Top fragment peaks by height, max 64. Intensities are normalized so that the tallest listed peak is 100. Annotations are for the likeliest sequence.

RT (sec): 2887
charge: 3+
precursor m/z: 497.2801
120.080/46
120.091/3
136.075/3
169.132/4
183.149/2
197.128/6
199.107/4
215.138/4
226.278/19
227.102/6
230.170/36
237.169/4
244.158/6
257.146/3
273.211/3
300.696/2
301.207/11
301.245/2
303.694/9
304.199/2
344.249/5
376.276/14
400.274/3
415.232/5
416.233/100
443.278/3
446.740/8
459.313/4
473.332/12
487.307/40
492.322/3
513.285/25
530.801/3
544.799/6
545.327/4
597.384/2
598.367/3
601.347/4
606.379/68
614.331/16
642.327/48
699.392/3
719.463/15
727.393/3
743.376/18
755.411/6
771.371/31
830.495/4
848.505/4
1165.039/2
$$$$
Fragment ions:
imm. F 120.080
PE-CO internal 199.107
PE internal 227.102
tag ion 230.170
a1 273.211
b1 301.207
y3²⁺ 303.694
y1 376.276
b2 416.233
y2 459.313
b3 513.285
y3 606.379
a4 614.331
b4 642.327
y4 719.463
a5 743.376
b5 771.371
y5-H2O 830.495
y5 848.505
Likeliest peptide: [TMT6plex]-ADPEELFT[Dehydrated]K[TMT6plex] [probable]
Explained intensity: 72% | Cleavages seen: 8 of 8 | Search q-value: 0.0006 | Observed mass: 1488.818 Da | Order not fixed by the main ion series: none

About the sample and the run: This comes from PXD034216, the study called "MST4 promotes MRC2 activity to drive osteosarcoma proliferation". Source species: Homo sapiens. Sample details: strain: SaOS-2; material: osteosarcoma cells; tmt mix: MST4 overexpression and empty vector control, three replicates each. The digest was prepared with trypsin. Instrument used: Orbitrap Fusion. Fragmentation used: HCD.